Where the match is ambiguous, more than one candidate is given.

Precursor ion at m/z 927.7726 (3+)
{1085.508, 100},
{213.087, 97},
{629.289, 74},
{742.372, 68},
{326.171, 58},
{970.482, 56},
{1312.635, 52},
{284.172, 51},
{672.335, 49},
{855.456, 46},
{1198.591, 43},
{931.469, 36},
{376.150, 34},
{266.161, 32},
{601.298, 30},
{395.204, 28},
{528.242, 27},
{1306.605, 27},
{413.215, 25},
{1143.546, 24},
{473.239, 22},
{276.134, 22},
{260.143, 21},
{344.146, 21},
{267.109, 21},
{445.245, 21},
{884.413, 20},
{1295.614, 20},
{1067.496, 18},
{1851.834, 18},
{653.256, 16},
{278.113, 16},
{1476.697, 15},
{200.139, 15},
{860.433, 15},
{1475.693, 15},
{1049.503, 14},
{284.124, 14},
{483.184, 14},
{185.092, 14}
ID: MKPDLFQAPDYYNLDDLLTDEHK
Confidence in the match: near certain
Other candidates: none close
Chemical formula: C125H185N29O41S | Mass error: -1.6 ppm | Share of listed intensity explained: 93% | Protein's organism: Flavobacterium johnsoniae | Residues whose order the peaks leave open: M1-K2, P3-Q7, P9-D10, H22-K23
Peak labels: [(185.092, "int PD-CO"), (213.087, "int PD"), (260.143, "b2"), (266.161, "y2-H2O"), (267.109, "int EH"), (276.134, "int FQ"), (278.113, "int YN"), (284.124, "int APD"), (284.172, "y2"), (326.171, "int PDL"), (344.146, "int LDD"), (376.150, "int PDY"), (395.204, "y3-H2O"), (413.215, "y3"), (473.239, "int PDLF"), (483.184, "int TDEH"), (528.242, "y4"), (601.298, "int PDLFQ"), (629.289, "y5"), (653.256, "int PDYYN"), (672.335, "int PDLFQA"), (742.372, "y6"), (855.456, "y7"), (860.433, "b7"), (931.469, "b8"), (970.482, "y8"), (1067.496, "y9-H2O"), (1085.508, "y9"), (1143.546, "b10"), (1198.591, "y10"), (1295.614, "y11-NH3"), (1306.605, "b11"), (1312.635, "y11"), (1475.693, "y12"), (1476.697, "y12 iso1")]

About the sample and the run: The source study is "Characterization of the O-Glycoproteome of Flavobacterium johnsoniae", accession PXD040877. The sample was obtained from Flavobacterium johnsoniae UW101. The sample: strain: UW101; extract: SDS-PAGE gel bands, trypsin digest. Enzymatic digestion was performed using trypsin. The mass spectrometer used for acquisition was Orbitrap Fusion Lumos.